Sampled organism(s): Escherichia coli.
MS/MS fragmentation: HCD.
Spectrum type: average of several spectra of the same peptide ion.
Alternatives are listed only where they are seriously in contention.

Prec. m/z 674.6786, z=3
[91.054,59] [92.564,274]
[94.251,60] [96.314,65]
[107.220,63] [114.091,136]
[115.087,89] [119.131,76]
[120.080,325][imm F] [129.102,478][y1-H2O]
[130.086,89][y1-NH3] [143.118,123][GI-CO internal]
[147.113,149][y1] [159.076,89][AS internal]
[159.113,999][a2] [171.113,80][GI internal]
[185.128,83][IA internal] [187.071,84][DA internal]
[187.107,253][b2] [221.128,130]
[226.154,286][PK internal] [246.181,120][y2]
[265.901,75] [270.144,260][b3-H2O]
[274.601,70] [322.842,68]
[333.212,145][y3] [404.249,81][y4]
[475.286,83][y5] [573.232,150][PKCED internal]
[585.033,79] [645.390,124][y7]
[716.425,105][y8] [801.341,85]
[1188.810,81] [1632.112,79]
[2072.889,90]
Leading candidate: SVTFPKCEDLDAAGIAASVK
Reliability: good, 90%
Chemical formula: C88H144N22O30S
Intensity explained: 72%
Backbone bonds with an ion: 8 of 19
Protein match: Protein YebF (yebF, P33219)
Taxon: Escherichia coli